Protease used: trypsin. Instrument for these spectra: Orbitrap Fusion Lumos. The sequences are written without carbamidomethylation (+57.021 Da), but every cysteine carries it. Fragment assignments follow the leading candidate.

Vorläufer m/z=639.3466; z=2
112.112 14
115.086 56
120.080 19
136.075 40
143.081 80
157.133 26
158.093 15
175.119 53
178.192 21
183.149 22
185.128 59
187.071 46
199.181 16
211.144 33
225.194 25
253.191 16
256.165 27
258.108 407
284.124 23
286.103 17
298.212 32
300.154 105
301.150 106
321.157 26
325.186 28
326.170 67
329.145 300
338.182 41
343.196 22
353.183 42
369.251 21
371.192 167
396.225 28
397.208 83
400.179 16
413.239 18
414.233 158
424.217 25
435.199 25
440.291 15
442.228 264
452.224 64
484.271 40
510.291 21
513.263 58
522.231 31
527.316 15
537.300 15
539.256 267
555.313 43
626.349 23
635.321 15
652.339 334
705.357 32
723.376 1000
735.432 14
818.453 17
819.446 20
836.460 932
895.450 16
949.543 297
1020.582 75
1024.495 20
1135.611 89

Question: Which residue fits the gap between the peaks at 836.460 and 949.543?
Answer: A residue mass of 113.084, that of leucine or isoleucine (L/I), matches the observed gap of 113.083.

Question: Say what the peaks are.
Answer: a2 = 115.09, imm(Y) = 136.08, b2 = 143.08, internal AL-CO = 157.13, y1-NH3 = 158.09, y1 = 175.12, internal AL = 185.13, internal AD = 187.07, b3 = 258.11, internal ALI = 298.21, internal DAL = 300.15, a4 = 301.15, y2-NH3 = 321.16, b4 = 329.15, y2 = 338.18, y6-H2O++ = 353.18, internal ALIA = 369.25, internal ADAL = 371.19, internal DALI = 413.24, a5 = 414.23, b5-H2O = 424.22, y3-NH3 = 435.20, b5 = 442.23, y3 = 452.22, y4-NH3 = 522.23, a6 = 527.32, b6-H2O = 537.30, y4 = 539.26, b6 = 555.31, b7 = 626.35, y5 = 652.34, y6 = 723.38, y7-H2O = 818.45, y7 = 836.46, y8 = 949.54, y9 = 1020.58, y10 = 1135.61

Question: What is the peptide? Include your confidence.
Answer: AADALIAISNYR (confidence 0.99)

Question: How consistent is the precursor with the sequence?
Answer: m/z calculated: 639.3461. Resulting error: +0.9 ppm.

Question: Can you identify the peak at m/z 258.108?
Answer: mz=258.108; ion=b3; description=the first 3 residues (AAD), charge 1+

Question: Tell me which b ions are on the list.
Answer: b2, b3, b4, b5, b6 and b7.

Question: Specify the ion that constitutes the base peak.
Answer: The peak at m/z 723.376 is assigned to y6, which represents the last 6 residues (AISNYR), charge 1+.